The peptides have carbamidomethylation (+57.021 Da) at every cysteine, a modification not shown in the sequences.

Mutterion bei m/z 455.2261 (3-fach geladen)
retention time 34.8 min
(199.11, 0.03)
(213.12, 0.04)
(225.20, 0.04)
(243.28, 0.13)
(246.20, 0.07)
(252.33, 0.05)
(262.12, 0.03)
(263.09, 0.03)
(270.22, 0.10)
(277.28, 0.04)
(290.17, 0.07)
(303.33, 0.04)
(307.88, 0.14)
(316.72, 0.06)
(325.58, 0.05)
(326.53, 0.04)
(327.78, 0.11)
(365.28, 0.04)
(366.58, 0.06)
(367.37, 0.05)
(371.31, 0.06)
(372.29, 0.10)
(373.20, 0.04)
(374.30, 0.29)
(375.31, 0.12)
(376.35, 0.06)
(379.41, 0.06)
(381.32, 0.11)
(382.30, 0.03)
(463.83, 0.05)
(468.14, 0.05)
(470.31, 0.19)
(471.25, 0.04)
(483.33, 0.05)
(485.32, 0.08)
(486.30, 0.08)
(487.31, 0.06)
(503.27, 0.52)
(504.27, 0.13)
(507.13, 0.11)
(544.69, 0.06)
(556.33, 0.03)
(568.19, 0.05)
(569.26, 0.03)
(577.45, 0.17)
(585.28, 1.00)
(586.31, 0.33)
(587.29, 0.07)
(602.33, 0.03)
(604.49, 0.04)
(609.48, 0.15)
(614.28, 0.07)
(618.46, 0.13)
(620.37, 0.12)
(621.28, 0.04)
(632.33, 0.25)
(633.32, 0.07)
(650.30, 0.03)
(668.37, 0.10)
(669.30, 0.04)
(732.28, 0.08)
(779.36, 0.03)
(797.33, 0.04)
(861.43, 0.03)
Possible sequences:
1) RIEADM[Oxidation]EEARK | almost certain
Modifications: oxidation on M6
Formula: C54H94N18O21S
Error: +0.2 ppm
Intensity explained: 57%
Bonds covered: 9 of 10
Order not fixed by the main ion series: R1-I2
Explained peaks: 270.22 is b2, 303.33 is y2, 307.88 is y5-H2O++, 371.31 is a3, 374.30 is y3, 381.32 is y6-H2O++ or b3-H2O, 470.31 is b4, 471.25 is b4 isotope, 483.33 is y8++, 485.32 is y4-H2O, 503.27 is y4, 504.27 is y4 isotope, 585.28 is b5, 586.31 is b5 isotope, 609.48 is b10++, 632.33 is y5, 633.32 is y5 isotope, 732.28 is b6, 779.36 is y6, 861.43 is b7

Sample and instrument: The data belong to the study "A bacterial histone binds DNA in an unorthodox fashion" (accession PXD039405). Conditions of this sample: organism: Bdellovibrio bacteriovorus; material: cells; extract: sucrose gradient top fraction (soluble cytosolic proteins); method: LTQ Orbitrap Velos, CID, 120 min stepped gradient. Protein digestion was performed with trypsin. The method of fragmentation was CID. The fragment scans are low resolution (about ±0.5 m/z).